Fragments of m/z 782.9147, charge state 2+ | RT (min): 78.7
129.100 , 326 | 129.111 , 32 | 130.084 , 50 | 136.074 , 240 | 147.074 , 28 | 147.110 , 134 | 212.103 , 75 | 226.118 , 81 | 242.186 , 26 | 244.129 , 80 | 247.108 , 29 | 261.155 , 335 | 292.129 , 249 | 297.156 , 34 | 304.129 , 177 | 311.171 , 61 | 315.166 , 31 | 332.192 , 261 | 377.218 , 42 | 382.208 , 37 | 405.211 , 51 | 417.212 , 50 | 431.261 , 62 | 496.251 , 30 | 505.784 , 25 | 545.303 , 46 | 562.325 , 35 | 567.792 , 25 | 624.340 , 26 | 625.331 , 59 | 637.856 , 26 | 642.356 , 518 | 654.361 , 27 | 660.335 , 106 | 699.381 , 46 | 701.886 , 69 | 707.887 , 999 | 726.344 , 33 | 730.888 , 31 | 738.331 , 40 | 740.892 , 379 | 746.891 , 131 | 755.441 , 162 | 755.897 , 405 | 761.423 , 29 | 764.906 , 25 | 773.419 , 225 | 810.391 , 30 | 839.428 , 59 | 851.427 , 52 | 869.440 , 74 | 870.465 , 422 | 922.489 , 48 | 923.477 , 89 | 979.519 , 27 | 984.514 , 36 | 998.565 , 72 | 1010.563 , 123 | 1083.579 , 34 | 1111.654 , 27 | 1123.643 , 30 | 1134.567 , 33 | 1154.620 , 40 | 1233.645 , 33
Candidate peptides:
#1 GAYLK(hex)DIPNVANK, 90%
Molecular formula: C69H113N17O24 | Calculated mass: 1563.8144 Da | Precursor error: +0.3 ppm | Bonds covered: 10 of 12
What each peak is: 147.11: y1, 261.16: y2, 332.19: y3, 431.26: y4, 545.30: y5, 642.36: y6, 755.44: y7, 870.47: y8, 292.13: b3, 405.21: b4, 810.39: b6, 923.48: b7, 1134.57: b9, 567.79: b9 2+, 1233.65: b10, 130.08: y1-NH3, 244.13: y2-NH3, 315.17: y3-NH3, 625.33: y6-NH3, 377.22: a4, 212.10: internal PN, 311.17: internal PNV, 382.21: internal PNVA, 496.25: internal PNVAN, 136.07: immonium Y

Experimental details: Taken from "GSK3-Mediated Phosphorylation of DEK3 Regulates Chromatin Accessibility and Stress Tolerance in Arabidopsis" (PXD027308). The sample originates from Arabidopsis thaliana. Conditions of this sample: material: seedling nuclei; time: 10 days old; genotype: DEK3 T313D-GFP (phospho-mimic); treatment: GFP immunoprecipitation; extract: anti-GFP pull-down of cross-linked nuclear extract. The digesting enzyme was trypsin. The instrument was Q Exactive, and the fragmentation method was HCD.